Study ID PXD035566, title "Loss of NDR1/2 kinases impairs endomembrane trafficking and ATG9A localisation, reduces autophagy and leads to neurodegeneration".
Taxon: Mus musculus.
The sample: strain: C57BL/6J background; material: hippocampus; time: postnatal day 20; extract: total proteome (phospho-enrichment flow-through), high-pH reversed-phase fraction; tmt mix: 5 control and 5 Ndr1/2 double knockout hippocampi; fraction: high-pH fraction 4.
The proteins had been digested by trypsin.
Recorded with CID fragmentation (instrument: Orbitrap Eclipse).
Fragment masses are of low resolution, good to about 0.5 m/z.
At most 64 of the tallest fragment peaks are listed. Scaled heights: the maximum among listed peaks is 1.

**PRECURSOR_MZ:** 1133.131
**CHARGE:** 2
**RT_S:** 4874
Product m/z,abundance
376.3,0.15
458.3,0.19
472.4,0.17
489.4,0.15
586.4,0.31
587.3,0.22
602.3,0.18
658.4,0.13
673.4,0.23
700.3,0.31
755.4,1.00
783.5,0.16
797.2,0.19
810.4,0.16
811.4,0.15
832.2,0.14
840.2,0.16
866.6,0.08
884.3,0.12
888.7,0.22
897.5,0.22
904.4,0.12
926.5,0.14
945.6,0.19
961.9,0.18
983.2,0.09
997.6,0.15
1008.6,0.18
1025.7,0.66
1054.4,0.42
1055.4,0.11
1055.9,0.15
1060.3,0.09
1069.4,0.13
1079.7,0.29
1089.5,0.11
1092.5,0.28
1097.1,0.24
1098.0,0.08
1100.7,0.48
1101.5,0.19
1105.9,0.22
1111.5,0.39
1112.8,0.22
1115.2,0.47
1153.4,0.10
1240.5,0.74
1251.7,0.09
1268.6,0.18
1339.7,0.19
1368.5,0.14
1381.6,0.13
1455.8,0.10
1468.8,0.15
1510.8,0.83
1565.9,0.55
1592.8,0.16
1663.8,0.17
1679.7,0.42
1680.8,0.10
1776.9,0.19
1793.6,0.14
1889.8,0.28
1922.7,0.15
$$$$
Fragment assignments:
376.3  y1
472.4  b2 or y2-17
489.4  y2
586.4  b3
602.3  y3
673.4  y4
797.2  b5 or b12(2+)
810.4  y5
866.6  b6-18
884.3  b6
897.5  y6
945.6  b15(2+)
961.9  y15(2+)
997.6  b7
1008.6  y7-17
1025.7  y7
1240.5  b9
1251.7  y9-17
1268.6  y9
1368.5  b10
1381.6  y10
1455.8  b11
1468.8  y11
1592.8  b12
1663.8  b13
1679.7  y13
1680.8  y13 M+1
1776.9  b14
1889.8  b15
1922.7  y15
Plausible peptides: {"[TMT6plex]-IENPNSLQDQSHALLK[TMT6plex]": "almost certain"}
Formula: C93[13C]8H167N25[15N]2O31
Calculated mass: 2264.2530 Da
Intensity explained: 42%
Backbone bonds with an ion: 12 of 15
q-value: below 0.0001
Neutral mass: 2264.247 Da